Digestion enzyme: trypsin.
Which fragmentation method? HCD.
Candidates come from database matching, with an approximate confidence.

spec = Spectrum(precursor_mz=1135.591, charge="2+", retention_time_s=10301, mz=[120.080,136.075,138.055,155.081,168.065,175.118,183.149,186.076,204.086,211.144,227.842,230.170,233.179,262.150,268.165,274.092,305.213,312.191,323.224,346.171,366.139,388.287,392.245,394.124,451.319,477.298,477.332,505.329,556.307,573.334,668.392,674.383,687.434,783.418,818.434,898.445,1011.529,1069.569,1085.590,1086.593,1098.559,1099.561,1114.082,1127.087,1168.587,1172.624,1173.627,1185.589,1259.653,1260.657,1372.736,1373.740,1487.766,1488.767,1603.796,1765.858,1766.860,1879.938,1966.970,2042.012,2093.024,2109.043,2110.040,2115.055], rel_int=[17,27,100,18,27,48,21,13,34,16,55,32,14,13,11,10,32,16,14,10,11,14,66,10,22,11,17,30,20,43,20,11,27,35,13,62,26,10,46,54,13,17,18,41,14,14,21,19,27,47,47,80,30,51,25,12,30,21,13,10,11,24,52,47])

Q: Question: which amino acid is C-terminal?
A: R (arginine).

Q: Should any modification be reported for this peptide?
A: The answer is yes: a TMTpro tag on the N-terminus.

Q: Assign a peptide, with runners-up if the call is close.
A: [TMTpro]-SIYDDISSPGLGSTPLTSR (prob. 99%)

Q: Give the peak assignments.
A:
392.25  b1
898.45  b5
1086.59  y11 iso1
1488.77  y15 iso1
175.12  y1
1372.74  y14
1085.59  y11
573.33  y5
1127.09  precursor-17^2
783.42  b4
305.21  intact tag
505.33  b2
1487.77  y15
1259.65  y13
136.08  immonium Y
1011.53  b6
556.31  y5-17
668.39  b3
1185.59  b8
477.33  a2
1099.56  b7 iso1
312.19  internal TPL
1172.62  y12
1098.56  b7
262.15  y2
818.43  y8
1765.86  y17
674.38  y6
268.17  internal PGL
346.17  y3-17
394.12  internal YDD